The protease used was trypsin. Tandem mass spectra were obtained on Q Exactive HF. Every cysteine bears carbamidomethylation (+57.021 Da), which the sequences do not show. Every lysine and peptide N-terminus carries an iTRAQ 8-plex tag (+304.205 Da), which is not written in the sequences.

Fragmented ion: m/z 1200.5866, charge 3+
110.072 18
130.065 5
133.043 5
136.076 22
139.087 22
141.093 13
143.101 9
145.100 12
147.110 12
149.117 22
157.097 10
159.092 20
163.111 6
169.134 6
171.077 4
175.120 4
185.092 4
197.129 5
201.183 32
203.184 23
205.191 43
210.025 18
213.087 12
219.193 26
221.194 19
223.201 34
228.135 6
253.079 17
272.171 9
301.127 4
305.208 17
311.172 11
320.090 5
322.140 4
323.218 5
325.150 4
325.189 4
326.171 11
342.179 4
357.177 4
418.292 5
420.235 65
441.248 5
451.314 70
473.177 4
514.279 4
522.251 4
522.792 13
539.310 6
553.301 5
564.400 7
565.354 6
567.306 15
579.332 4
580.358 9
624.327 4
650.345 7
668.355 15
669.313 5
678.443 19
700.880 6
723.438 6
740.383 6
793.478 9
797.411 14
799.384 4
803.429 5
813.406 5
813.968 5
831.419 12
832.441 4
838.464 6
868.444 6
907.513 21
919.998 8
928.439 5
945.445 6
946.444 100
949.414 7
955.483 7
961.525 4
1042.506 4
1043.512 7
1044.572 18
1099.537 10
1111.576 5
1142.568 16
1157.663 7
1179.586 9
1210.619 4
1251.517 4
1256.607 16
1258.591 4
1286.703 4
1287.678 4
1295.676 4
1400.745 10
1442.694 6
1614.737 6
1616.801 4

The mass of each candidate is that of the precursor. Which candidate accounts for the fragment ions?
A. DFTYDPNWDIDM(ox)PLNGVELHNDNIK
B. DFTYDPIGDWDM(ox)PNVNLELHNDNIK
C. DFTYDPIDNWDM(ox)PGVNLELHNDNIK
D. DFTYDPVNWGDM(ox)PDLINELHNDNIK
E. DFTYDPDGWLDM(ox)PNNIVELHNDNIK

Best fit: D
Matched b and y ions stand at 16 for A, 16 for B, 16 for C, 24 for D and 16 for E.

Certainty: almost certain
Ion assignments:
110.072,immonium H
136.076,immonium Y
159.092,immonium W
169.134,internal-PV-CO
185.092,internal-DP-CO
197.129,internal-PV
213.087,internal-DP
228.135,internal-IN
301.127,internal-NW
311.172,internal-PVN
320.090,internal-GDM(ox)
326.171,internal-PDL
357.177,internal-INE
420.235,b1
451.314,y1
473.177,internal-NWGD
514.279,y6-NH3^2
522.792,y6^2
539.310,a2
553.301,internal-PDLIN
564.400,y2
567.306,b2
579.332,y7^2
650.345,b3-H2O
668.355,b3
678.443,y3
700.880,y9^2
793.478,y4
803.429,a4
813.406,b4-H2O
813.968,y11^2
831.419,b4
907.513,y5
919.998,y13^2
928.439,b5-H2O
946.444,b5
1042.506,y15-NH3^2
1043.512,b6
1044.572,y6
1142.568,b7
1157.663,y7
1256.607,b8
1286.703,y8
1400.745,y9
1442.694,b9
1614.737,b11